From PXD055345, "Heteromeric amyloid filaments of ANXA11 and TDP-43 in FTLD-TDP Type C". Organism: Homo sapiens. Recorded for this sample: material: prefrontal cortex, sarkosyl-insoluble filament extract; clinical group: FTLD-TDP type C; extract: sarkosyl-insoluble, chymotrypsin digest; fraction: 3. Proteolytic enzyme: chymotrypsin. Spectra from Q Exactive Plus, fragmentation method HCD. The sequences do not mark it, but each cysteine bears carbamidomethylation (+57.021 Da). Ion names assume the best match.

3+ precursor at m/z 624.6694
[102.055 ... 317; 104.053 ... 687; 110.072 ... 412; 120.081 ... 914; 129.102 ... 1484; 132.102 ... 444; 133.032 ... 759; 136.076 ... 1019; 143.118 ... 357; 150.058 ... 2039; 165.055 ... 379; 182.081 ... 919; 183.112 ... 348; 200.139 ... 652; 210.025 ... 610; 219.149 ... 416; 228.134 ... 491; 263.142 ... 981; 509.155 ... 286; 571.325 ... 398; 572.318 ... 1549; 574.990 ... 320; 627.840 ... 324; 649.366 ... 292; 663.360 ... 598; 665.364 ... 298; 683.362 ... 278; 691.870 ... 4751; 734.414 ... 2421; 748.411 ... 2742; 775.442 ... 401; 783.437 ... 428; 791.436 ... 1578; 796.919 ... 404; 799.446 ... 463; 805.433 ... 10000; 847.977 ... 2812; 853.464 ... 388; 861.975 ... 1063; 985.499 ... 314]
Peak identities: {"y1 +M": 150.058, "y2 +L": 263.142, "b11 2+": 627.840, "b12 2+ +A": 663.360, "b13 2+ +G": 691.870, "b14 2+ +I": 748.411, "b15 2+ +N": 805.433, "b16 2+ +L": 861.975, "b13-NH3 2+": 683.362, "b15-NH3 2+": 796.919, "b16-NH3 2+": 853.464, "int. IN-CO": 200.139, "int. IN": 228.134, "M immonium": 104.053}
Proposed sequence: NMIRQISRPSAAGINLM [0.90]
Modified residues: none | Molecular formula: C78H138N26O23S2 | Theoretical neutral mass: 1870.9870 Da | Intensity explained: 56% | Bonds covered: 6 of 16 | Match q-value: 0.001 | Protein's organism: Homo sapiens | Observed mass: 1870.986 Da | Specificity: one end was not made by the enzyme